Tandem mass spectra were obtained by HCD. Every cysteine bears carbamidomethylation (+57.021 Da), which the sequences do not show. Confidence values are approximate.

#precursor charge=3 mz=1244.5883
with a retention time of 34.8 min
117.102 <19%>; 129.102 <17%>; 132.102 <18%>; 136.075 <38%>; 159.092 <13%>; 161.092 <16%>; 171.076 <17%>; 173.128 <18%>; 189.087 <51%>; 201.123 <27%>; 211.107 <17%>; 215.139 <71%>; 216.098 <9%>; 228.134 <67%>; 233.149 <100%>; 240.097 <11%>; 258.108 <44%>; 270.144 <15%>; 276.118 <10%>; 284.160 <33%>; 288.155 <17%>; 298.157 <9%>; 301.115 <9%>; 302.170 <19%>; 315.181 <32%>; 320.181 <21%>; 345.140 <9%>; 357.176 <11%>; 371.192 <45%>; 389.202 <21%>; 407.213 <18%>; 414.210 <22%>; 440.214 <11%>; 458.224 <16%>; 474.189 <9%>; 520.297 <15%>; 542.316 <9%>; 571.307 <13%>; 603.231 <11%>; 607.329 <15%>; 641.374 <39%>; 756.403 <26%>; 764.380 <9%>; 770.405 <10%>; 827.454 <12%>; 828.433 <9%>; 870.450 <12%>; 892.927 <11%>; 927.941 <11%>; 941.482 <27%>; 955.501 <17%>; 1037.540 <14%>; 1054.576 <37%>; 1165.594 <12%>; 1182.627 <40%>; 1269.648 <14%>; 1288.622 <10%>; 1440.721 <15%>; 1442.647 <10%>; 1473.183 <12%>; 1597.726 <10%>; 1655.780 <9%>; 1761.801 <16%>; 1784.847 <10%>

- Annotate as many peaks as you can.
  132.102: y1; 233.149: y2; 320.181: y3; 407.213: y4; 520.297: y5; 607.329: y6; 1288.622: y12; 1761.801: y16; 228.134: b2; 414.210: b3; 641.374: b5; 756.403: b6; 870.450: b7; 941.482: b8; 1054.576: b9; 1182.627: b10; 1269.648: b11; 1440.721: b13; 764.380: b14++; 1784.847: b16; 892.927: b16++; 215.139: y2-H2O; 302.170: y3-H2O; 389.202: y4-H2O; 211.107: b2-NH3; 1037.540: b9-NH3; 1165.594: b10-NH3; 927.941: b17-NH3++; 1473.183: b27-NH3++; 1597.726: b29-H2O++; 161.092: internal ST-CO; 171.076: internal ST-H2O; 173.128: internal VT-CO; 189.087: internal ST; 201.123: internal VT; 216.098: internal QS; 240.097: internal QE-H2O; 258.108: internal QE; 270.144: internal SVT-H2O; 276.118: internal SST; 288.155: internal SVT; 301.115: internal DNA; 315.181: internal WK; 345.140: internal SQE; 458.224: internal VTEQ; 136.075: imm(Y); 159.092: imm(W)

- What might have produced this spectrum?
  VQWKVDNALQSGNSQESVTEQDSKDSTYSLSSTL
Conf.: 99%

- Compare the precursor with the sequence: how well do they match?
  Compared with the calculated m/z (1244.5888), the error amounts to -0.4 ppm.

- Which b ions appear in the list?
  b2, b3, b5, b6, b7, b8, b9, b10, b11, b13, b14 and b16.

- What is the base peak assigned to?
  m/z 233.149: y2, the last 2 residues (TL), charge 1+.

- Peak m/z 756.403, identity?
  m/z 756.403, ion b6, the first 6 residues (VQWKVD), charge 1+.